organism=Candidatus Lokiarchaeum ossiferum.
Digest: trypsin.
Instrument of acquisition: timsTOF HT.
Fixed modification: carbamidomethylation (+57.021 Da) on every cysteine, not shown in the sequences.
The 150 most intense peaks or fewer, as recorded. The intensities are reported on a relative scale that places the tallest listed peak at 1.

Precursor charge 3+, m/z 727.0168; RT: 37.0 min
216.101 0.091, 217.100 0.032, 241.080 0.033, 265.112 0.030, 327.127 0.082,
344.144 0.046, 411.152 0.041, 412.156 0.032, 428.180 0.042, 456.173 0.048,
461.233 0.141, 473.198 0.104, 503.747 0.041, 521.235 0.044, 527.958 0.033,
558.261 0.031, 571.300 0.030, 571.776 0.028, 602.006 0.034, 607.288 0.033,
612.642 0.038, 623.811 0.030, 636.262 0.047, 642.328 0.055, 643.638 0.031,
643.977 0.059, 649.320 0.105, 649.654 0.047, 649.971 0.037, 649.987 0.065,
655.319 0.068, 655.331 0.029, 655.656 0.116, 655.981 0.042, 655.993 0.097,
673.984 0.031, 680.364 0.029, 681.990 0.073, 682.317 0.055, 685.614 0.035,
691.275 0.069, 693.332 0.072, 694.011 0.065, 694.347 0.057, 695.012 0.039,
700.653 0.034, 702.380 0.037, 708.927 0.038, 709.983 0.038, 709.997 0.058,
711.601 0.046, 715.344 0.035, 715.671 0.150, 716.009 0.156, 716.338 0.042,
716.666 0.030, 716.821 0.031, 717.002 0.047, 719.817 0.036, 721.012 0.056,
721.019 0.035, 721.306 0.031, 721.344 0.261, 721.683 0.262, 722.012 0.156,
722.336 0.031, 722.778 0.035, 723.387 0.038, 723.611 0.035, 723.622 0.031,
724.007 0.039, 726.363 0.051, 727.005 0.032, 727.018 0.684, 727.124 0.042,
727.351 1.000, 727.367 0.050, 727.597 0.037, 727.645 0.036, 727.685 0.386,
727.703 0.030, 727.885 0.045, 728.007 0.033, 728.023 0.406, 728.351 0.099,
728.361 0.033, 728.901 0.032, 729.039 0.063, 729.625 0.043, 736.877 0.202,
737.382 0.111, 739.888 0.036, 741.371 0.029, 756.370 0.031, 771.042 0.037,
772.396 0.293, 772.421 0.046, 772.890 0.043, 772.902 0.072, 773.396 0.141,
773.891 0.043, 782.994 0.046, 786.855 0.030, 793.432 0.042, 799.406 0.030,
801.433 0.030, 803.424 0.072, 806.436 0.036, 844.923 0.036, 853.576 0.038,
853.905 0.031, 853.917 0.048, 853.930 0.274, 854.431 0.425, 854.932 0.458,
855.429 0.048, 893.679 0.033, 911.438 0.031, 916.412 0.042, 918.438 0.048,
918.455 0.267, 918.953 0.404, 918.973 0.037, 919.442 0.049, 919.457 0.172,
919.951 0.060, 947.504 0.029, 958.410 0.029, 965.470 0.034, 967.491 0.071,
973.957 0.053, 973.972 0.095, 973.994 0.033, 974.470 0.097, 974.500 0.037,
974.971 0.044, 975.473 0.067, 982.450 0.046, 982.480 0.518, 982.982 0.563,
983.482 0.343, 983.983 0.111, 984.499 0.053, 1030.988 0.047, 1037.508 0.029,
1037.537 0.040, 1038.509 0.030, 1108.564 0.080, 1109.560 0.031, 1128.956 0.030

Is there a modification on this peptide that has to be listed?
No, none to report.

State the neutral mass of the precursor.
2178.029 Da, the result of (m/z minus 1.00728) times 3.

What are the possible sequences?
TNQEYANLHAAYTQIGQEK
Assignment confidence: 99%

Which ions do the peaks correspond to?
727.351 [precursor^3 M+1], 727.018 [precursor^3], 982.982 [y(17)^2 M+1], 982.480 [y(17)^2], 854.932 [y(15)^2 M+2], 854.431 [y(15)^2 M+1], 918.953 [y(16)^2 M+1], 983.482 [y(17)^2 M+2], 772.396 [y(14)^2], 853.930 [y(15)^2], 918.455 [y(16)^2], 721.683 [precursor-NH3^3 M+1], 721.344 [precursor-NH3^3], 736.877 [y(13)^2], 919.457 [y(16)^2 M+2], 722.012 [precursor-NH3^3 M+2], 461.233 [y(4)], 655.656 [y(17)^3 M+1], 983.983 [y(17)^2 M+3], 737.382 [y(13)^2 M+1], 473.198 [b(4)], 655.993 [y(17)^3 M+2], 974.470 [y(17)-NH3^2 M+1], 973.972 [y(17)-NH3^2], 216.101 [b(2)], 327.127 [b(3)-NH3], 1108.564 [y(10)], 772.902 [y(14)^2 M+1], 803.424 [y(7)], 693.332 [y(18)^3], 655.319 [y(17)^3], 975.473 [y(17)-NH3^2 M+3], 919.951 [y(16)^2 M+3], 721.012 [precursor-H2O^3], 456.173 [b(4)-NH3], 855.429 [y(15)^2 M+3], 1030.988 [y(18)-NH3^2], 636.262 [b(5)], 974.971 [y(17)-NH3^2 M+2], 916.412 [b(8)-H2O], 1037.537 [y(9)], 702.380 [y(6)], 844.923 [y(15)-H2O^2], 607.288 [b(11)^2], 1109.560 [y(10) M+1]